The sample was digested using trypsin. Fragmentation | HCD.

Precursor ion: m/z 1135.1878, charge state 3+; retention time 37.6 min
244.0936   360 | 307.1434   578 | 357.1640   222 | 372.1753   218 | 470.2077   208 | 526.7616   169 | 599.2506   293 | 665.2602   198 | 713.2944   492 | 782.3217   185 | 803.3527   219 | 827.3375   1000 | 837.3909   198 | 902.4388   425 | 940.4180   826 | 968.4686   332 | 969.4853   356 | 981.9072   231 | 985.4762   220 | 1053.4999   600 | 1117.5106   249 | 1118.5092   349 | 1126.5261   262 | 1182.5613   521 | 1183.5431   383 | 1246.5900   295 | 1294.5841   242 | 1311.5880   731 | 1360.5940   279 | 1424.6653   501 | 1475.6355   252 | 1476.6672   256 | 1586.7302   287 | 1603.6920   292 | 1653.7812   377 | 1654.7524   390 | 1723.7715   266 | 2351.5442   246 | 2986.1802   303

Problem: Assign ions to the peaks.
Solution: 307.1434 is y2 +C[+57.0215]K, 470.2077 is y3 +Y, 599.2506 is y4 +E, 713.2944 is y5 +N, 827.3375 is y6 +N, 940.4180 is y7 +L, 1053.4999 is y8 +L, 1182.5613 is y9 +E, 1311.5880 is y10 +E, 1424.6653 is y11 +L, 1653.7812 is y13 +TQ, 803.3527 is b7, 902.4388 is b8 +V, 1117.5106 is b10 +TN, 1246.5900 is b11 +E, 1360.5940 is b12 +N, 1475.6355 is b13 +D, 1603.6920 is b14 +Q, 1294.5841 is y10-NH3, 985.4762 is b9-H2O, 244.0936 is internal NE, 372.1753 is internal LEE

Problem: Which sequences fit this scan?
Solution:
1. IYSTSHNVTNENDQFTQLEELLNNEYC[+57.0215]K (high)

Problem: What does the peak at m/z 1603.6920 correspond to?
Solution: The peak at m/z 1603.6920 is b14: the first 14 residues (IYSTSHNVTNENDQ), charge 1+.

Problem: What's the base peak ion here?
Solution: m/z: 827.3375 | Ion: y6 | Description: the last 6 residues (NNEYCK), charge 1+

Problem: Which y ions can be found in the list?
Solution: y2, y3, y4, y5, y6, y7, y8, y9, y10, y11 and y13.